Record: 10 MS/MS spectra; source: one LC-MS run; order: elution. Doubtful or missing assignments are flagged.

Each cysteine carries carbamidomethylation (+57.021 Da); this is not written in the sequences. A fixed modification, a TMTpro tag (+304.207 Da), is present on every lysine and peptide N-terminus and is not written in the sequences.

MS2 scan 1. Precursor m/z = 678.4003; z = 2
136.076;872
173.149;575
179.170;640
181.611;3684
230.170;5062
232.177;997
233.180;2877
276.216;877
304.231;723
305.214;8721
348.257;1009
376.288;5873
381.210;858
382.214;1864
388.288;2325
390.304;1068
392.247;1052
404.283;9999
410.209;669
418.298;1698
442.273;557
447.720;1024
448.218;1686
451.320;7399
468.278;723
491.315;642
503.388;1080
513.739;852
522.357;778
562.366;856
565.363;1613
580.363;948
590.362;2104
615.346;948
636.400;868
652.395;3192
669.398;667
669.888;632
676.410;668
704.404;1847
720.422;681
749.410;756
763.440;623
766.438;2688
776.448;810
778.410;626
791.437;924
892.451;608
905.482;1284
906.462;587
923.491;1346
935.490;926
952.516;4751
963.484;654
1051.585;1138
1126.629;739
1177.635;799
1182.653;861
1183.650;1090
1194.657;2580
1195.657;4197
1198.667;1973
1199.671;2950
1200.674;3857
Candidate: SVLGDEK
Probability: 0.10
Other contenders: SVSPTEK (0.10); SAAELEK (0.05)
Fragment ions (best match):
136.076;872 "none"
173.149;575 "none"
179.170;640 "none"
181.611;3684 "none"
230.170;5062 "none"
232.177;997 "none"
233.180;2877 "none"
276.216;877 "none"
304.231;723 "none"
305.214;8721 "whole tag"
348.257;1009 "none"
376.288;5873 "none"
381.210;858 "none"
382.214;1864 "none"
388.288;2325 "none"
390.304;1068 "none"
392.247;1052 "b1"
404.283;9999 "none"
410.209;669 "none"
418.298;1698 "none"
442.273;557 "none"
447.720;1024 "none"
448.218;1686 "none"
451.320;7399 "y1"
468.278;723 "none"
491.315;642 "b2"
503.388;1080 "none"
513.739;852 "none"
522.357;778 "none"
562.366;856 "none"
565.363;1613 "none"
580.363;948 "y2"
590.362;2104 "none"
615.346;948 "none"
636.400;868 "none"
652.395;3192 "none"
669.398;667 "parent-H2O^2"
669.888;632 "parent-NH3^2"
676.410;668 "none"
704.404;1847 "none"
720.422;681 "none"
749.410;756 "none"
763.440;623 "none"
766.438;2688 "none"
776.448;810 "b5"
778.410;626 "none"
791.437;924 "none"
892.451;608 "none"
905.482;1284 "b6"
906.462;587 "none"
923.491;1346 "none"
935.490;926 "none"
952.516;4751 "none"
963.484;654 "none"
1051.585;1138 "none"
1126.629;739 "none"
1177.635;799 "none"
1182.653;861 "none"
1183.650;1090 "none"
1194.657;2580 "none"
1195.657;4197 "none"
1198.667;1973 "none"
1199.671;2950 "none"
1200.674;3857 "none"

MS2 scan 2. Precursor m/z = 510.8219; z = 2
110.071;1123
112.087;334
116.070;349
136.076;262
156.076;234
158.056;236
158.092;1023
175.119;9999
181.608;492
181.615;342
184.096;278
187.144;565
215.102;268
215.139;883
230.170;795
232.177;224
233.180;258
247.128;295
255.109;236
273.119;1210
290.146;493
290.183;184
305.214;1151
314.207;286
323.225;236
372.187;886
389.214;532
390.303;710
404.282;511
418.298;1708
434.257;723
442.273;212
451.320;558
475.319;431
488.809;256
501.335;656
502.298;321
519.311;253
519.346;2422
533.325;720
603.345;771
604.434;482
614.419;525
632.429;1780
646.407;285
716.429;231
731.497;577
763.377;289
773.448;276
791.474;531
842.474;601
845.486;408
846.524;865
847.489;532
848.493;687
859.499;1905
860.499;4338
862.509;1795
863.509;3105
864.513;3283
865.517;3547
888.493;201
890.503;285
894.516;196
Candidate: no reliable match

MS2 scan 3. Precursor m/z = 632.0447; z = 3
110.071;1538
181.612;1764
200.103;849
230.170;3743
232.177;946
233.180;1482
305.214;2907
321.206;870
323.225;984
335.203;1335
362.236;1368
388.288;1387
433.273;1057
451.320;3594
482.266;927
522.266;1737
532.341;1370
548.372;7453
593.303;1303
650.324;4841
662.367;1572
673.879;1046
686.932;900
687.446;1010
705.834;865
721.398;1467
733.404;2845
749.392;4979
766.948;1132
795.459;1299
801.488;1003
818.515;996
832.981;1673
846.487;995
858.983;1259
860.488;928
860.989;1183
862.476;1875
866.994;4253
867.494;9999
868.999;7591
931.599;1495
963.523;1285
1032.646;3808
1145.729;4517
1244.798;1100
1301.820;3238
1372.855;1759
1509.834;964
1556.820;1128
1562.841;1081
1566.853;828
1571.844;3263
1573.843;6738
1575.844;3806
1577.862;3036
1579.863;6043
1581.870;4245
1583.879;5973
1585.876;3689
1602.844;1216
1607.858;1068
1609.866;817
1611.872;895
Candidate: not identified

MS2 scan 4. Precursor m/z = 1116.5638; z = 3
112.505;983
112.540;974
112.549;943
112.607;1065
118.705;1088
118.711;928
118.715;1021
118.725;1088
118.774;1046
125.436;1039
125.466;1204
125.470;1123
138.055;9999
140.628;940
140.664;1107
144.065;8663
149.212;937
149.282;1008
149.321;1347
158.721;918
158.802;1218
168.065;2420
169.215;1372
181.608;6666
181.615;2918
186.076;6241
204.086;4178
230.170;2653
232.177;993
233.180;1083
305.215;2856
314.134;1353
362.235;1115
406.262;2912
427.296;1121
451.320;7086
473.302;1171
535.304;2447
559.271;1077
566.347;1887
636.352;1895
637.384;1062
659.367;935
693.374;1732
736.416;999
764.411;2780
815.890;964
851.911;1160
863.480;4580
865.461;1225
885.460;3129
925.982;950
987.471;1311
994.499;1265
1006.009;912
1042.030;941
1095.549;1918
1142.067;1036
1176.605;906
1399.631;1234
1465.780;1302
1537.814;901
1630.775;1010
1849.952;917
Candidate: unassigned

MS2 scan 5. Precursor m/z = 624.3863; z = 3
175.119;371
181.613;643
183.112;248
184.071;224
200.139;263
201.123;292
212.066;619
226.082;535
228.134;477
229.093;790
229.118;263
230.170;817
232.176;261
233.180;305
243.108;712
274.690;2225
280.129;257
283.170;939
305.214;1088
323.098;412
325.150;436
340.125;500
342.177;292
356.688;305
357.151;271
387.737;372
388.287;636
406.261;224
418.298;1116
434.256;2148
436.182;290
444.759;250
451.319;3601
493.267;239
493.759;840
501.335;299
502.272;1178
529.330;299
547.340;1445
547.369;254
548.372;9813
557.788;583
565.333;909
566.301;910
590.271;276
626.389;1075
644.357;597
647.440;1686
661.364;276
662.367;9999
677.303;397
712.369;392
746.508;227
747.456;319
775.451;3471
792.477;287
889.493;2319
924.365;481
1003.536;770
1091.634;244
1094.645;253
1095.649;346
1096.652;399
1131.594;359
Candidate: no reliable match

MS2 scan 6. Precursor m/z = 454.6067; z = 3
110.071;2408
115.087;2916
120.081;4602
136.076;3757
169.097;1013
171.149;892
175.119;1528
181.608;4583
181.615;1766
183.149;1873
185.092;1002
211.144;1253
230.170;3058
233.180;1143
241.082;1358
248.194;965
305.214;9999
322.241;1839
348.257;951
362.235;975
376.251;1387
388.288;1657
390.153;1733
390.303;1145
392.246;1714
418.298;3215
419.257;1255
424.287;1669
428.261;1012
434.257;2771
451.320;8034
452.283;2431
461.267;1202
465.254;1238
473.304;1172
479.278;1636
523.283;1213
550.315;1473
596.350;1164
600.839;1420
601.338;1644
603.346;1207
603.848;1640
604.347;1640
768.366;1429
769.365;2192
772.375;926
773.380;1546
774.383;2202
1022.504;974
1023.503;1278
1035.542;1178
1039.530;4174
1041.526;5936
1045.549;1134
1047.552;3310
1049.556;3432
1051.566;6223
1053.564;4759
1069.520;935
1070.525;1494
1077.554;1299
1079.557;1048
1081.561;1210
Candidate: no reliable match

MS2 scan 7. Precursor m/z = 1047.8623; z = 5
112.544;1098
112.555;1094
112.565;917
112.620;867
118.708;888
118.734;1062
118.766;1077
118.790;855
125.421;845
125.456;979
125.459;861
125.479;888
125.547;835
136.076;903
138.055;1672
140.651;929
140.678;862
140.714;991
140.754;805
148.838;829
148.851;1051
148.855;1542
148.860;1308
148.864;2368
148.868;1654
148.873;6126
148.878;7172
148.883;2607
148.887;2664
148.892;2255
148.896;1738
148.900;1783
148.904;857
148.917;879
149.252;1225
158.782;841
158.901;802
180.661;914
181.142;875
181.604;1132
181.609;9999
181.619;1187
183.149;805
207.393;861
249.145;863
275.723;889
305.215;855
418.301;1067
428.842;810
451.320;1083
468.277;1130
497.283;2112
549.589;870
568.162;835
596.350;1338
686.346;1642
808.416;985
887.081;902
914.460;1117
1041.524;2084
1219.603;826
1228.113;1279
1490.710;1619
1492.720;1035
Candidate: no reliable match

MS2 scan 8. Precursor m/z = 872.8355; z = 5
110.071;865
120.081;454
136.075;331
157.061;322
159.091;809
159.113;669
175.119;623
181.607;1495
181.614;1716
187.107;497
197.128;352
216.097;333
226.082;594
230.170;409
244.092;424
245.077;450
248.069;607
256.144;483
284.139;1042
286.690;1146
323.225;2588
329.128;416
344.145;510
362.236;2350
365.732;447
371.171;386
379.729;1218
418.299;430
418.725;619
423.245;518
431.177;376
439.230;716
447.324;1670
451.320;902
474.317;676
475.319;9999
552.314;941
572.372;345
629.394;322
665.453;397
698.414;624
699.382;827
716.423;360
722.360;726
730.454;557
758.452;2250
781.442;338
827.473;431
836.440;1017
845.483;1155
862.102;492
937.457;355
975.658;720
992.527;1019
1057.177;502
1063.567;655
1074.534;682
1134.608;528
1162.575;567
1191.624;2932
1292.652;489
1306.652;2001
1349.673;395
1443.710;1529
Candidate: unknown

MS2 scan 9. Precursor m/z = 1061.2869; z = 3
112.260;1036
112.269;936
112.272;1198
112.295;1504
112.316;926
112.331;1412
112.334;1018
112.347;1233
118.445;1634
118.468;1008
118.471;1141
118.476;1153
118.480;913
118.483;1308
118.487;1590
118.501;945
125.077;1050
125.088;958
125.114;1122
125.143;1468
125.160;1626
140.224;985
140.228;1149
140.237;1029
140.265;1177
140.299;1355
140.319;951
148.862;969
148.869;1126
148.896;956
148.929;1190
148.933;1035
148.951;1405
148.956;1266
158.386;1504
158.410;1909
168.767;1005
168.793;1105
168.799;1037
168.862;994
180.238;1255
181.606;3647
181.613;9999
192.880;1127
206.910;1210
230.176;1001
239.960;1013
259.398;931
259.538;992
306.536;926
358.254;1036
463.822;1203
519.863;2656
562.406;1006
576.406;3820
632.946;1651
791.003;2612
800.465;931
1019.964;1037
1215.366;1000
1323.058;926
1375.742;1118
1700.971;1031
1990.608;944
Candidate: unknown

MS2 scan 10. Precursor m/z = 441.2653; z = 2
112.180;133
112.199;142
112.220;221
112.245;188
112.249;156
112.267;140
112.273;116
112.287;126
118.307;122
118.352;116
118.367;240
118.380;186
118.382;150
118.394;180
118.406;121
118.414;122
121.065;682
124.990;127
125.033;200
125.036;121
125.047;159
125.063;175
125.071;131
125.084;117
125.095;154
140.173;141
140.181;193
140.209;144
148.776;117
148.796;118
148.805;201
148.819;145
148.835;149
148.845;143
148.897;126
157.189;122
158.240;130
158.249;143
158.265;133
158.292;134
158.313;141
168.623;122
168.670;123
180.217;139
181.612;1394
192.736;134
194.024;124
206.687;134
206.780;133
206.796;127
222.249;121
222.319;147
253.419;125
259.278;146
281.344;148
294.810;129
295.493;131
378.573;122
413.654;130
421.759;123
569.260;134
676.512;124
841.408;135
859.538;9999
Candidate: no peptide assigned

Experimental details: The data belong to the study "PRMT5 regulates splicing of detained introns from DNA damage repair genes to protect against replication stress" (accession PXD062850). The sample originates from Homo sapiens. Urea lysis, reduction and alkylation, chloroform-methanol precipitation, LysC/trypsin digestion, TMT labelling, basic pH reversed-phase fractionation (96 concatenated to 24, 12 analysed), LC-MS/MS on Orbitrap Eclipse. Sample details: material: Merkel cell carcinoma cells. Digested with trypsin. Fragmentation by HCD; spectra measured on Orbitrap Eclipse.